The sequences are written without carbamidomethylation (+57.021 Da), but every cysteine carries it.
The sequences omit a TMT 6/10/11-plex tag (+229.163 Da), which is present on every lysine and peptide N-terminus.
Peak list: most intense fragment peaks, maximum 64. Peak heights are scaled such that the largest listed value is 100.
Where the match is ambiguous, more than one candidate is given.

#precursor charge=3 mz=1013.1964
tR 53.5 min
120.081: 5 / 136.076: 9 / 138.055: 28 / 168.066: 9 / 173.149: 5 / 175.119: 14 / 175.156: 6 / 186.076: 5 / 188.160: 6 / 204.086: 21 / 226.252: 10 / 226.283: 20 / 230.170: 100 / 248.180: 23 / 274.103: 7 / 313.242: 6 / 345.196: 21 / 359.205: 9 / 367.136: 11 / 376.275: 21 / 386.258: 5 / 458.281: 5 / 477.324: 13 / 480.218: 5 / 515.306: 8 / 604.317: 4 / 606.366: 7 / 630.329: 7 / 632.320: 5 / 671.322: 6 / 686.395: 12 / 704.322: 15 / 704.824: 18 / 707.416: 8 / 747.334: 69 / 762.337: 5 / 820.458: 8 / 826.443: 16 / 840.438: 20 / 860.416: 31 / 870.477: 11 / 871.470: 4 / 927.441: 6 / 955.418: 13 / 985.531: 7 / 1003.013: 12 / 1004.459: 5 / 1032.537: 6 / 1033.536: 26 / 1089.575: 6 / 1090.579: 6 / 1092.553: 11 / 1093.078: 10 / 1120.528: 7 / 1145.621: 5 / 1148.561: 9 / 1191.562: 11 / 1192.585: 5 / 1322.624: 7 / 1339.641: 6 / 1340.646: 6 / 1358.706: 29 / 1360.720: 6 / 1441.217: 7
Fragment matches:
376.275: y1 +K
477.324: y2 +T
606.366: y3 +E
707.416: y4 +T
870.477: y5 +Y
1033.536: y6 +Y
1148.561: y7 +D
1358.706: y9 +PI
1089.575: y14^2
345.196: b1 +N(+0.98)
632.320: b4 +GTE
747.334: b5 +D
860.416: b6 +L
1120.528: b8 +PY
1191.562: b9 +A
1322.624: b10 +M
840.438: b11^2 +K
1003.013: b14^2 +PID
1032.537: y13-17^2
604.317: a4
820.458: internal PYAMK
136.076: Imm-Y
230.170: tag ion
Best hit: N(+0.98)GTEDLPYAMKPIDYYTETK
Estimated confidence: high, 99%
Not ruled out: -
Theoretical neutral mass: 3036.5610 Da
Matched intensity: 53%
Cleavages seen: 15 of 19
Protein: Sterol-4-alpha-carboxylate 3-dehydrogenase, decarboxylating (NSDHL, Q15738)
Position in protein: 157-176
Taxon: Homo sapiens
Order not fixed by the main ion series: G2-E4, P7-Y8, P12-I13

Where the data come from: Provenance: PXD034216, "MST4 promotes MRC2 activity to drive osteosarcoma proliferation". The biological source of the sample is Homo sapiens. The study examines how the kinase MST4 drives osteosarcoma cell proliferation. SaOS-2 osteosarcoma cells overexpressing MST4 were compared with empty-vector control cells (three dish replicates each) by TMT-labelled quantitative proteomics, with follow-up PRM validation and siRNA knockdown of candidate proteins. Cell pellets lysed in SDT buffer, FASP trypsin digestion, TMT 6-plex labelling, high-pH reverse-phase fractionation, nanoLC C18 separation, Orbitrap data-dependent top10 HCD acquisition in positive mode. Conditions of this sample: strain: SaOS-2; material: osteosarcoma cells; tmt mix: MST4 overexpression and empty vector control, three replicates each. Cleaved with trypsin. Run on Orbitrap Fusion, fragmented with HCD.